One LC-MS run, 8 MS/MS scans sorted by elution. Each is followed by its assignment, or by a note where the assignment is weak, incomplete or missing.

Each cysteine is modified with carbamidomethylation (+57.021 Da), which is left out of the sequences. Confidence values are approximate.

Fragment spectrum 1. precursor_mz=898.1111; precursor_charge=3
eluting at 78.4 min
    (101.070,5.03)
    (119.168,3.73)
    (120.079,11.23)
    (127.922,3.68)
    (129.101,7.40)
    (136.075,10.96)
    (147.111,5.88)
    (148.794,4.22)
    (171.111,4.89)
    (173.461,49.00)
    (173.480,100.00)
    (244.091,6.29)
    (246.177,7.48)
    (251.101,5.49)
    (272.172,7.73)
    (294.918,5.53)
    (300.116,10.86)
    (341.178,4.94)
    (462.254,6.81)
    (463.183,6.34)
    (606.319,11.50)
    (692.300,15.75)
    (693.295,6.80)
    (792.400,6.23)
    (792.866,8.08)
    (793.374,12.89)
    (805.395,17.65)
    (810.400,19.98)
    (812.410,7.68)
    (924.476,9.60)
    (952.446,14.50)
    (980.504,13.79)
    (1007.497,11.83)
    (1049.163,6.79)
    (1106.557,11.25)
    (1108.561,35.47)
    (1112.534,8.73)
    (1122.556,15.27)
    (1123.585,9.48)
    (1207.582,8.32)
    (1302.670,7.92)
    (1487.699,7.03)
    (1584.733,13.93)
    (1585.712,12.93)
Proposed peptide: ERVPEAQLGQPSDYGLFLSDEDVK
ID confidence: high
Chemical formula: C118H182N30O42 | Monoisotopic mass: 2691.3028 Da | Precursor mass error: +3.2 ppm | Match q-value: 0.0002
Fragment assignments:
    (101.070,5.03) immonium Q
    (119.168,3.73) unknown
    (120.079,11.23) immonium F
    (127.922,3.68) unknown
    (129.101,7.40) y(1)-H2O
    (136.075,10.96) immonium Y
    (147.111,5.88) y(1)
    (148.794,4.22) unknown
    (171.111,4.89) unknown
    (173.461,49.00) unknown
    (173.480,100.00) unknown
    (244.091,6.29) unknown
    (246.177,7.48) y(2)
    (251.101,5.49) unknown
    (272.172,7.73) unknown
    (294.918,5.53) unknown
    (300.116,10.86) PSD internal
    (341.178,4.94) unknown
    (462.254,6.81) b(8) 2+
    (463.183,6.34) unknown
    (606.319,11.50) unknown
    (692.300,15.75) y(6)
    (693.295,6.80) unknown
    (792.400,6.23) b(7)-H2O
    (792.866,8.08) y(14) 2+
    (793.374,12.89) b(7)-NH3
    (805.395,17.65) y(7)
    (810.400,19.98) b(7)
    (812.410,7.68) unknown
    (924.476,9.60) unknown
    (952.446,14.50) y(8)
    (980.504,13.79) b(9)
    (1007.497,11.83) unknown
    (1049.163,6.79) unknown
    (1106.557,11.25) unknown
    (1108.561,35.47) b(10)
    (1112.534,8.73) unknown
    (1122.556,15.27) y(10)
    (1123.585,9.48) unknown
    (1207.582,8.32) unknown
    (1302.670,7.92) unknown
    (1487.699,7.03) unknown
    (1584.733,13.93) y(14)
    (1585.712,12.93) unknown

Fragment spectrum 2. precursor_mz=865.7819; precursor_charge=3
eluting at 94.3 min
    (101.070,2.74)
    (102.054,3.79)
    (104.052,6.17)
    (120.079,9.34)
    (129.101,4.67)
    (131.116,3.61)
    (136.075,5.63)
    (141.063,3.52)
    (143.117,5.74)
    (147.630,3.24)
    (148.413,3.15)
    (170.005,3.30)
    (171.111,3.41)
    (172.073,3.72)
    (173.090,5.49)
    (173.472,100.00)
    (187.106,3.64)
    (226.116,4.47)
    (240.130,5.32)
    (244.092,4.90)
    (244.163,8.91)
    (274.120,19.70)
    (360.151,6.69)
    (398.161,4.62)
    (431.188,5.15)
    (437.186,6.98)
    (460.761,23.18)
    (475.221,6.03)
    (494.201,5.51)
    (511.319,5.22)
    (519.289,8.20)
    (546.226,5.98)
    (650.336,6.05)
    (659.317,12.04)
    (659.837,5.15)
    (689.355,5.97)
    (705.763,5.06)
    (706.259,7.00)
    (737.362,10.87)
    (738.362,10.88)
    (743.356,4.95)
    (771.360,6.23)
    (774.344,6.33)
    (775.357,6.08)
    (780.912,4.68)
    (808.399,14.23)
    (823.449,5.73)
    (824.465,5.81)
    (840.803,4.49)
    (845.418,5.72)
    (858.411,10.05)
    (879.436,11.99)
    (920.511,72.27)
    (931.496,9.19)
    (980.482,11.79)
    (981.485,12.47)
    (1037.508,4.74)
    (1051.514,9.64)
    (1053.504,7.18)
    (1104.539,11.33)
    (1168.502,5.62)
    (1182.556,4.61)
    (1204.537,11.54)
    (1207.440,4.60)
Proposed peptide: VSTEELDPFDALSGTLPPSQPVAPK
ID confidence: high
Chemical formula: C116H183N27O40 | Monoisotopic mass: 2594.3116 Da | Precursor mass error: +4.7 ppm | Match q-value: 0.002
Fragment assignments:
    (101.070,2.74) immonium Q
    (102.054,3.79) immonium E
    (104.052,6.17) unknown
    (120.079,9.34) immonium F
    (129.101,4.67) y(1)-H2O
    (131.116,3.61) unknown
    (136.075,5.63) unknown
    (141.063,3.52) unknown
    (143.117,5.74) unknown
    (147.630,3.24) unknown
    (148.413,3.15) unknown
    (170.005,3.30) unknown
    (171.111,3.41) unknown
    (172.073,3.72) unknown
    (173.090,5.49) unknown
    (173.472,100.00) unknown
    (187.106,3.64) b(2)
    (226.116,4.47) unknown
    (240.130,5.32) unknown
    (244.092,4.90) unknown
    (244.163,8.91) y(2)
    (274.120,19.70) unknown
    (360.151,6.69) DPF internal
    (398.161,4.62) unknown
    (431.188,5.15) PFDA internal
    (437.186,6.98) unknown
    (460.761,23.18) y(9) 2+
    (475.221,6.03) unknown
    (494.201,5.51) unknown
    (511.319,5.22) y(5)
    (519.289,8.20) unknown
    (546.226,5.98) unknown
    (650.336,6.05) unknown
    (659.317,12.04) b(6)
    (659.837,5.15) unknown
    (689.355,5.97) unknown
    (705.763,5.06) unknown
    (706.259,7.00) unknown
    (737.362,10.87) unknown
    (738.362,10.88) unknown
    (743.356,4.95) unknown
    (771.360,6.23) unknown
    (774.344,6.33) b(7)
    (775.357,6.08) unknown
    (780.912,4.68) y(16)-NH3 2+
    (808.399,14.23) unknown
    (823.449,5.73) unknown
    (824.465,5.81) unknown
    (840.803,4.49) unknown
    (845.418,5.72) unknown
    (858.411,10.05) unknown
    (879.436,11.99) unknown
    (920.511,72.27) y(9)
    (931.496,9.19) unknown
    (980.482,11.79) unknown
    (981.485,12.47) unknown
    (1037.508,4.74) unknown
    (1051.514,9.64) unknown
    (1053.504,7.18) unknown
    (1104.539,11.33) unknown
    (1168.502,5.62) unknown
    (1182.556,4.61) unknown
    (1204.537,11.54) unknown
    (1207.440,4.60) unknown

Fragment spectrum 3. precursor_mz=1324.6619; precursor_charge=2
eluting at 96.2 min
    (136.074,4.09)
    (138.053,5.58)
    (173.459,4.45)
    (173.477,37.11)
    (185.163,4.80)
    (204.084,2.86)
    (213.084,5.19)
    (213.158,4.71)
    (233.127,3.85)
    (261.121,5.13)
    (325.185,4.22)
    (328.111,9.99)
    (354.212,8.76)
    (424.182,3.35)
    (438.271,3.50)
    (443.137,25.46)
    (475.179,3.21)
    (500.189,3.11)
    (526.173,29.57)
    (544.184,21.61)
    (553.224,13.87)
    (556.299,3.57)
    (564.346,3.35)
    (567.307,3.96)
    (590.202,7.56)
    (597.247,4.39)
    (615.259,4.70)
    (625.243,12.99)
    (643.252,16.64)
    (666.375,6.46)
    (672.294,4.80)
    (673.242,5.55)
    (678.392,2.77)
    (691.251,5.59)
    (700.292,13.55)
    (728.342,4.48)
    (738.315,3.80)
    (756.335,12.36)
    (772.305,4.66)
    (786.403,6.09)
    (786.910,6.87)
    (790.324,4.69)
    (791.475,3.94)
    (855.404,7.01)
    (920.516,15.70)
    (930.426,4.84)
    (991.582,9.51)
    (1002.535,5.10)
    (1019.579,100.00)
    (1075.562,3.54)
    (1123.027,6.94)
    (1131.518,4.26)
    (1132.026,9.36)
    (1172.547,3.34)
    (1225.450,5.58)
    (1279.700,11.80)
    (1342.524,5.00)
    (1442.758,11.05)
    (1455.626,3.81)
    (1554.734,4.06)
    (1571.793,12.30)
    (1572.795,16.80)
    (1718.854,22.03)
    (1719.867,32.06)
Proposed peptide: KGPAPLNLEVPYYEFPDDDTVIVG
ID confidence: high
Chemical formula: C123H182N26O39 | Monoisotopic mass: 2647.3058 Da | Precursor mass error: +1.3 ppm | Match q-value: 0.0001
Fragment assignments:
    (136.074,4.09) immonium Y
    (138.053,5.58) unknown
    (173.459,4.45) unknown
    (173.477,37.11) unknown
    (185.163,4.80) unknown
    (204.084,2.86) unknown
    (213.084,5.19) unknown
    (213.158,4.71) unknown
    (233.127,3.85) unknown
    (261.121,5.13) unknown
    (325.185,4.22) PLN internal
    (328.111,9.99) PDD internal
    (354.212,8.76) b(4)
    (424.182,3.35) PYY internal
    (438.271,3.50) PLNL internal
    (443.137,25.46) PDDD internal
    (475.179,3.21) FPDD internal
    (500.189,3.11) unknown
    (526.173,29.57) unknown
    (544.184,21.61) PDDDT internal
    (553.224,13.87) PYYE internal
    (556.299,3.57) unknown
    (564.346,3.35) b(6)
    (567.307,3.96) PLNLE internal
    (590.202,7.56) unknown
    (597.247,4.39) unknown
    (615.259,4.70) unknown
    (625.243,12.99) unknown
    (643.252,16.64) PDDDTV internal
    (666.375,6.46) PLNLEV internal
    (672.294,4.80) unknown
    (673.242,5.55) unknown
    (678.392,2.77) b(7)
    (691.251,5.59) unknown
    (700.292,13.55) PYYEF internal
    (728.342,4.48) unknown
    (738.315,3.80) unknown
    (756.335,12.36) unknown
    (772.305,4.66) unknown
    (786.403,6.09) b(14) 2+
    (786.910,6.87) b(14) 2+ M+1
    (790.324,4.69) unknown
    (791.475,3.94) b(8)
    (855.404,7.01) unknown
    (920.516,15.70) b(9)
    (930.426,4.84) y(9)
    (991.582,9.51) a(10)
    (1002.535,5.10) unknown
    (1019.579,100.00) b(10)
    (1075.562,3.54) unknown
    (1123.027,6.94) b(20)-NH3 2+
    (1131.518,4.26) b(20) 2+
    (1132.026,9.36) b(20) 2+ M+1
    (1172.547,3.34) b(21)-NH3 2+
    (1225.450,5.58) unknown
    (1279.700,11.80) b(12)
    (1342.524,5.00) unknown
    (1442.758,11.05) b(13)
    (1455.626,3.81) unknown
    (1554.734,4.06) unknown
    (1571.793,12.30) b(14)
    (1572.795,16.80) b(14) M+1
    (1718.854,22.03) b(15)
    (1719.867,32.06) b(15) M+1

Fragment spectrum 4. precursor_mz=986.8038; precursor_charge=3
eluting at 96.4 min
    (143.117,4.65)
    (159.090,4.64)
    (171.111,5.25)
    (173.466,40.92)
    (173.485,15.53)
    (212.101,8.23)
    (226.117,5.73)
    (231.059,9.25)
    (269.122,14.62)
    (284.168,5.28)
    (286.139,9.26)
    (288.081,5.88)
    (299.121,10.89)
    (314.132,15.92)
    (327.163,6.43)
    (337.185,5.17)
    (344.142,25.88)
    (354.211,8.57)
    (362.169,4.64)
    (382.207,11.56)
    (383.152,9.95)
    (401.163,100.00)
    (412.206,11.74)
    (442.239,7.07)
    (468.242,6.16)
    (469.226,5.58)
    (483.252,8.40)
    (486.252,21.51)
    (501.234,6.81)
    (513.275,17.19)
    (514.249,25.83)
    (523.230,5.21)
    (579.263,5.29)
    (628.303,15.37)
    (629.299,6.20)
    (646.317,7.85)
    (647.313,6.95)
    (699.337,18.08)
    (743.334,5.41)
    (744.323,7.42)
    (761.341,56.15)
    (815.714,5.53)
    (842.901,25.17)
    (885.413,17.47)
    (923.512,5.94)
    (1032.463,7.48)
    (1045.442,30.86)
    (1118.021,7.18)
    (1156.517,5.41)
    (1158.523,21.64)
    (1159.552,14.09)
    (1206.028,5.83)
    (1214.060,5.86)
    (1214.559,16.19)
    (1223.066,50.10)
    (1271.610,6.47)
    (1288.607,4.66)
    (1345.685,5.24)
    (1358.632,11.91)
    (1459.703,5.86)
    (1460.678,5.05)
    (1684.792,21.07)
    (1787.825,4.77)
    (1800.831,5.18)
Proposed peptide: DDLGLPNGLTYDPQTSLLCWADAGTHK
ID confidence: very high
Chemical formula: C129H196N34O44S | Monoisotopic mass: 2957.3865 Da | Precursor mass error: +1.0 ppm | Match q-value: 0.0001
Fragment assignments:
    (143.117,4.65) LG-CO internal
    (159.090,4.64) immonium W
    (171.111,5.25) LG internal
    (173.466,40.92) unknown
    (173.485,15.53) unknown
    (212.101,8.23) PN internal
    (226.117,5.73) PQ internal
    (231.059,9.25) b(2)
    (269.122,14.62) PNG internal
    (284.168,5.28) y(2)
    (286.139,9.26) DLG internal
    (288.081,5.88) unknown
    (299.121,10.89) unknown
    (314.132,15.92) unknown
    (327.163,6.43) PQT internal
    (337.185,5.17) unknown
    (344.142,25.88) b(3)
    (354.211,8.57) unknown
    (362.169,4.64) unknown
    (382.207,11.56) GLPN internal
    (383.152,9.95) b(4)-H2O
    (401.163,100.00) b(4)
    (412.206,11.74) unknown
    (442.239,7.07) y(4)
    (468.242,6.16) unknown
    (469.226,5.58) unknown
    (483.252,8.40) PNGLT internal
    (486.252,21.51) a(5)
    (501.234,6.81) unknown
    (513.275,17.19) y(5)
    (514.249,25.83) b(5)
    (523.230,5.21) y(9) 2+
    (579.263,5.29) unknown
    (628.303,15.37) y(6)
    (629.299,6.20) unknown
    (646.317,7.85) PNGLTY internal
    (647.313,6.95) unknown
    (699.337,18.08) y(7)
    (743.334,5.41) unknown
    (744.323,7.42) unknown
    (761.341,56.15) unknown
    (815.714,5.53) unknown
    (842.901,25.17) y(15) 2+
    (885.413,17.47) y(8)
    (923.512,5.94) unknown
    (1032.463,7.48) y(18) 2+
    (1045.442,30.86) y(9)
    (1118.021,7.18) unknown
    (1156.517,5.41) unknown
    (1158.523,21.64) y(10)
    (1159.552,14.09) b(11)
    (1206.028,5.83) unknown
    (1214.060,5.86) y(22)-H2O 2+
    (1214.559,16.19) y(22)-NH3 2+
    (1223.066,50.10) y(22) 2+
    (1271.610,6.47) y(11)
    (1288.607,4.66) unknown
    (1345.685,5.24) unknown
    (1358.632,11.91) y(12)
    (1459.703,5.86) y(13)
    (1460.678,5.05) unknown
    (1684.792,21.07) y(15)
    (1787.825,4.77) unknown
    (1800.831,5.18) b(17)

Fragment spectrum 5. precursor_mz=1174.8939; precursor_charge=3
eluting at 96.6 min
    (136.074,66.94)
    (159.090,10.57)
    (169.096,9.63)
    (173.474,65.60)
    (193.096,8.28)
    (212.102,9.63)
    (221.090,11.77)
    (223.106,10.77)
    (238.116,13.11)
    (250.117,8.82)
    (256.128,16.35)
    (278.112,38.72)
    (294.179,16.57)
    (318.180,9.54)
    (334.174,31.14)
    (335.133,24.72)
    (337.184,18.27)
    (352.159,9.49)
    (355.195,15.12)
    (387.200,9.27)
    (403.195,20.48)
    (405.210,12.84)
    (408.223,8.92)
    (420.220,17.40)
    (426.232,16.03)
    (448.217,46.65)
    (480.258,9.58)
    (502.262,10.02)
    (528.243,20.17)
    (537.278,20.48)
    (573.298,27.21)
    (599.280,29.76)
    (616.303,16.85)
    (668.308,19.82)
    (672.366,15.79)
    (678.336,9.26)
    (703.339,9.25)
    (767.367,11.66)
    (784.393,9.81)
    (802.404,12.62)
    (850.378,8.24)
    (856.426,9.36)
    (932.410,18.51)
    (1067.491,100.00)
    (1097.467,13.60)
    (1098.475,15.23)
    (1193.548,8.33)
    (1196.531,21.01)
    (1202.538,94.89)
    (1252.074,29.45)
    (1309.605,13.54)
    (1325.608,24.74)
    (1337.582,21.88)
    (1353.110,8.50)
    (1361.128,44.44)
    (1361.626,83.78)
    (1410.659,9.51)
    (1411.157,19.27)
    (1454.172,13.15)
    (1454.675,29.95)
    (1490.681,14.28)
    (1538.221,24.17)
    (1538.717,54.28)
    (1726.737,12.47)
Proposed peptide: IGYNPASVAFVPISGWHGDNMLEPSTNMGWFK
ID confidence: very high
Chemical formula: C162H232N40O45S2 | Monoisotopic mass: 3521.6537 Da | Precursor mass error: +1.8 ppm | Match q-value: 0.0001
Fragment assignments:
    (136.074,66.94) immonium Y
    (159.090,10.57) immonium W
    (169.096,9.63) PA internal
    (173.474,65.60) unknown
    (193.096,8.28) GY-CO internal
    (212.102,9.63) NP internal
    (221.090,11.77) GY internal
    (223.106,10.77) unknown
    (238.116,13.11) PAS-H2O internal
    (250.117,8.82) YN-CO internal
    (256.128,16.35) PAS internal
    (278.112,38.72) YN internal
    (294.179,16.57) y(2)
    (318.180,9.54) VAF internal
    (334.174,31.14) b(3)
    (335.133,24.72) GYN internal
    (337.184,18.27) unknown
    (352.159,9.49) unknown
    (355.195,15.12) PASV internal
    (387.200,9.27) unknown
    (403.195,20.48) unknown
    (405.210,12.84) SVAF internal
    (408.223,8.92) unknown
    (420.220,17.40) a(4)
    (426.232,16.03) PASVA internal
    (448.217,46.65) b(4)
    (480.258,9.58) y(3)
    (502.262,10.02) unknown
    (528.243,20.17) b(5)-NH3
    (537.278,20.48) y(4)
    (573.298,27.21) PASVAF internal
    (599.280,29.76) b(6)-NH3
    (616.303,16.85) b(6)
    (668.308,19.82) unknown
    (672.366,15.79) unknown
    (678.336,9.26) PISGWH internal
    (703.339,9.25) b(7)
    (767.367,11.66) unknown
    (784.393,9.81) b(8)-H2O
    (802.404,12.62) b(8)
    (850.378,8.24) unknown
    (856.426,9.36) unknown
    (932.410,18.51) y(16) 2+
    (1067.491,100.00) y(9)
    (1097.467,13.60) y(19) 2+
    (1098.475,15.23) unknown
    (1193.548,8.33) unknown
    (1196.531,21.01) y(10)
    (1202.538,94.89) y(21) 2+
    (1252.074,29.45) y(22) 2+
    (1309.605,13.54) y(11)
    (1325.608,24.74) y(23) 2+
    (1337.582,21.88) unknown
    (1353.110,8.50) unknown
    (1361.128,44.44) y(24) 2+
    (1361.626,83.78) y(24) 2+ M+1
    (1410.659,9.51) y(25) 2+
    (1411.157,19.27) y(25) 2+ M+1
    (1454.172,13.15) y(26) 2+
    (1454.675,29.95) y(26) 2+ M+1
    (1490.681,14.28) unknown
    (1538.221,24.17) y(28) 2+
    (1538.717,54.28) y(28) 2+ M+1
    (1726.737,12.47) y(15)

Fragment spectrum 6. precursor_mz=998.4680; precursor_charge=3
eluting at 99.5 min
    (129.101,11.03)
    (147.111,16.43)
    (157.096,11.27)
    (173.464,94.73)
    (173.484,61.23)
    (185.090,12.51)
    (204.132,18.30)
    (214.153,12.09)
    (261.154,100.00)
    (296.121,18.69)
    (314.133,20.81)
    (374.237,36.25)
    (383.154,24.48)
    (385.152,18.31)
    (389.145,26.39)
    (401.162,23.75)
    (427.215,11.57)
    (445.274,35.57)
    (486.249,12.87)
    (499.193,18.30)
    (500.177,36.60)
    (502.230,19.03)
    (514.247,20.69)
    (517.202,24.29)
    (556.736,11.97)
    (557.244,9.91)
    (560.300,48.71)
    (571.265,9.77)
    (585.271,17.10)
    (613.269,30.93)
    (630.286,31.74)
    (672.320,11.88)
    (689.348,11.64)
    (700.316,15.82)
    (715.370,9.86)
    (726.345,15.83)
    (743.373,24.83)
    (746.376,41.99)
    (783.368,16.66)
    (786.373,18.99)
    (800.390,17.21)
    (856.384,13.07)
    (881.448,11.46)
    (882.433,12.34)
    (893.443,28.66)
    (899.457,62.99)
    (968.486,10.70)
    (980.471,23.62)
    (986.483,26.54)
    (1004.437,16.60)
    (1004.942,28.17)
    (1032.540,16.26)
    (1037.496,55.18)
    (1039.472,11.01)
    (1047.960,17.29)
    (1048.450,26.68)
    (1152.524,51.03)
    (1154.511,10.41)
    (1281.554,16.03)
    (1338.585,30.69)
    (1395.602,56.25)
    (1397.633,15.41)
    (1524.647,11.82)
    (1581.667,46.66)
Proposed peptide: QLCDILGVSPSELGEGGEDGSFWDALGGK
ID confidence: very high
Chemical formula: C129H197N33O47S | Monoisotopic mass: 2992.3760 Da | Precursor mass error: +2.0 ppm | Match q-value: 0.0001
Fragment assignments:
    (129.101,11.03) y(1)-H2O
    (147.111,16.43) y(1)
    (157.096,11.27) GV internal
    (173.464,94.73) unknown
    (173.484,61.23) unknown
    (185.090,12.51) SP internal
    (204.132,18.30) y(2)
    (214.153,12.09) a(2)
    (261.154,100.00) y(3)
    (296.121,18.69) PSE-H2O internal
    (314.133,20.81) PSE internal
    (374.237,36.25) y(4)
    (383.154,24.48) unknown
    (385.152,18.31) b(3)-NH3
    (389.145,26.39) LCD internal
    (401.162,23.75) SPSE internal
    (427.215,11.57) PSEL internal
    (445.274,35.57) y(5)
    (486.249,12.87) unknown
    (499.193,18.30) b(4)-H2O
    (500.177,36.60) b(4)-NH3
    (502.230,19.03) LCDI internal
    (514.247,20.69) unknown
    (517.202,24.29) b(4)
    (556.736,11.97) unknown
    (557.244,9.91) unknown
    (560.300,48.71) y(6)
    (571.265,9.77) unknown
    (585.271,17.10) unknown
    (613.269,30.93) unknown
    (630.286,31.74) b(5)
    (672.320,11.88) unknown
    (689.348,11.64) unknown
    (700.316,15.82) unknown
    (715.370,9.86) a(6)
    (726.345,15.83) b(6)-NH3
    (743.373,24.83) b(6)
    (746.376,41.99) y(7)
    (783.368,16.66) b(7)-NH3
    (786.373,18.99) unknown
    (800.390,17.21) b(7)
    (856.384,13.07) unknown
    (881.448,11.46) b(8)-H2O
    (882.433,12.34) b(8)-NH3
    (893.443,28.66) y(8)
    (899.457,62.99) b(8)
    (968.486,10.70) b(9)-H2O
    (980.471,23.62) y(9)
    (986.483,26.54) b(9)
    (1004.437,16.60) y(20) 2+
    (1004.942,28.17) y(20) 2+ M+1
    (1032.540,16.26) unknown
    (1037.496,55.18) y(10)
    (1039.472,11.01) unknown
    (1047.960,17.29) y(21) 2+
    (1048.450,26.68) unknown
    (1152.524,51.03) y(11)
    (1154.511,10.41) unknown
    (1281.554,16.03) y(12)
    (1338.585,30.69) y(13)
    (1395.602,56.25) y(14)
    (1397.633,15.41) unknown
    (1524.647,11.82) y(15)
    (1581.667,46.66) y(16)

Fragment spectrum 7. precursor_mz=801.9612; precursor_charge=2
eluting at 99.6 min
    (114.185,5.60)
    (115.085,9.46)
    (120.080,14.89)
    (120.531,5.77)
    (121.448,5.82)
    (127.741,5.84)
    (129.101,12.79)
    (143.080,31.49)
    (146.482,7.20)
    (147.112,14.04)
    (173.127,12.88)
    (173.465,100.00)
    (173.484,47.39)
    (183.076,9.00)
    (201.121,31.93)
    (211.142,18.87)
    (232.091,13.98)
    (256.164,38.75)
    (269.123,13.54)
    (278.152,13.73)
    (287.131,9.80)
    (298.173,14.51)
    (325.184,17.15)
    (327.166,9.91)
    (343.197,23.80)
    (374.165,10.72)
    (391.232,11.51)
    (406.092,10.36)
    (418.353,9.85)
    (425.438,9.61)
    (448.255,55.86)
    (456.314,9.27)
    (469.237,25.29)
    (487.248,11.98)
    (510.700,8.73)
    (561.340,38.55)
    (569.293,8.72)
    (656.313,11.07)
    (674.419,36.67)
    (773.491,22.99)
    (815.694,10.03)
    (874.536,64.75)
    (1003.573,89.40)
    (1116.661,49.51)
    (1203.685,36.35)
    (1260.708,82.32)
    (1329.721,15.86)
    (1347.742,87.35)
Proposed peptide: AALSGSLETVILGLMK
ID confidence: very high
Chemical formula: C71H127N17O22S | Monoisotopic mass: 1601.9062 Da | Precursor mass error: +1.0 ppm | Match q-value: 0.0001
Fragment assignments:
    (114.185,5.60) unknown
    (115.085,9.46) a(2)
    (120.080,14.89) unknown
    (120.531,5.77) unknown
    (121.448,5.82) unknown
    (127.741,5.84) unknown
    (129.101,12.79) y(1)-H2O
    (143.080,31.49) b(2)
    (146.482,7.20) unknown
    (147.112,14.04) y(1)
    (173.127,12.88) LS-CO internal
    (173.465,100.00) unknown
    (173.484,47.39) unknown
    (183.076,9.00) unknown
    (201.121,31.93) LS internal
    (211.142,18.87) unknown
    (232.091,13.98) SGS internal
    (256.164,38.75) b(3)
    (269.123,13.54) unknown
    (278.152,13.73) y(2)
    (287.131,9.80) unknown
    (298.173,14.51) unknown
    (325.184,17.15) b(4)-H2O
    (327.166,9.91) unknown
    (343.197,23.80) b(4)
    (374.165,10.72) unknown
    (391.232,11.51) y(3)
    (406.092,10.36) unknown
    (418.353,9.85) unknown
    (425.438,9.61) unknown
    (448.255,55.86) y(4)
    (456.314,9.27) unknown
    (469.237,25.29) b(6)-H2O
    (487.248,11.98) b(6)
    (510.700,8.73) unknown
    (561.340,38.55) y(5)
    (569.293,8.72) unknown
    (656.313,11.07) unknown
    (674.419,36.67) y(6)
    (773.491,22.99) y(7)
    (815.694,10.03) unknown
    (874.536,64.75) y(8)
    (1003.573,89.40) y(9)
    (1116.661,49.51) y(10)
    (1203.685,36.35) y(11)
    (1260.708,82.32) y(12)
    (1329.721,15.86) y(13)-H2O
    (1347.742,87.35) y(13)

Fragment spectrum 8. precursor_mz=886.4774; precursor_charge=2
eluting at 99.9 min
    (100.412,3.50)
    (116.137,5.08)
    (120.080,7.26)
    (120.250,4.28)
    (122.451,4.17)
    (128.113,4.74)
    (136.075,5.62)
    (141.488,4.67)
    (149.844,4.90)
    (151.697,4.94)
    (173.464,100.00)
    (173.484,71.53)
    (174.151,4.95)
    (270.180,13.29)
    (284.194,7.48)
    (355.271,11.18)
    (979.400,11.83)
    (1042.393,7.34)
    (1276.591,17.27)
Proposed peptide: VLGILALIDEGETDWK
ID confidence: low
Fragment assignments:
    (100.412,3.50) unknown
    (116.137,5.08) unknown
    (120.080,7.26) unknown
    (120.250,4.28) unknown
    (122.451,4.17) unknown
    (128.113,4.74) unknown
    (136.075,5.62) unknown
    (141.488,4.67) unknown
    (149.844,4.90) unknown
    (151.697,4.94) unknown
    (173.464,100.00) unknown
    (173.484,71.53) unknown
    (174.151,4.95) unknown
    (270.180,13.29) b(3)
    (284.194,7.48) unknown
    (355.271,11.18) unknown
    (979.400,11.83) y(8)
    (1042.393,7.34) unknown
    (1276.591,17.27) y(11)

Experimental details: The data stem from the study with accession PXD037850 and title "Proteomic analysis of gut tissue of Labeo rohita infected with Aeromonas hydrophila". Sample organism: Labeo rohita. The sample: material: intestine tissue; treatment: vehicle (PBS injection); time: 48 hours post infection. The protein sample was treated with trypsin for digestion. How were the spectra acquired? On Orbitrap Fusion, using HCD.